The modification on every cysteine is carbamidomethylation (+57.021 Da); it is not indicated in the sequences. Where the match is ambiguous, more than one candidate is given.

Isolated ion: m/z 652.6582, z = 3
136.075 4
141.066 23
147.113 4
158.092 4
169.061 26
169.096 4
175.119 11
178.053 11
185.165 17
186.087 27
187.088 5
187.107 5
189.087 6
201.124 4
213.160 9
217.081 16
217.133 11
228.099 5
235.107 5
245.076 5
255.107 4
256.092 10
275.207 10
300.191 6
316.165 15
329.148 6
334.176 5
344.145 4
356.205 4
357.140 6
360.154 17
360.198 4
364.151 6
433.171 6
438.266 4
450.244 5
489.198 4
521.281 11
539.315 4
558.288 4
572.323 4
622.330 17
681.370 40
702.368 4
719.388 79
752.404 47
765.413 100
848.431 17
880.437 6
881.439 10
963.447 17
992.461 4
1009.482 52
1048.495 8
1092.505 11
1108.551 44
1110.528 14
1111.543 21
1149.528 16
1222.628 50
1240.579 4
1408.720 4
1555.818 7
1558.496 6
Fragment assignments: y1 (147.113); y2 (275.207); y3 (438.266); y4 (539.315); y6 (765.413); y7 (880.437); y8 (1009.482); y9 (1108.551); b2 (186.087); y8-NH3 (992.461); b2-NH3 (169.061); b3-H2O (255.107); b3-NH3 (256.092); a2 (158.092); int SVL (300.191); int FSV-H2O (316.165); int FSV (334.176); int VED (344.145); int SEF (364.151); Imm-Y (136.075)
Interpretation: ANSEFSVLVEDPETYKK
Probability correct: 0.99
Theoretical neutral mass: 1954.9524 Da
Bonds covered: 9 of 16
Taxon: Verticillium dahliae
Neutral mass: 1954.953 Da
Specificity: one end was not made by the enzyme

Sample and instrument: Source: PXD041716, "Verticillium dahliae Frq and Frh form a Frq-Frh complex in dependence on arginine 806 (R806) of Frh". The sample material stems from Verticillium dahliae JR2. Conditions of this sample: strain: JR2; material: mycelium; medium: simulated xylem medium; time: 2 days; extract: GFP pull-down eluate. The digest was prepared with trypsin. Analysis was carried out on Q Exactive HF. Note that fragments of known charge are reported as if singly charged.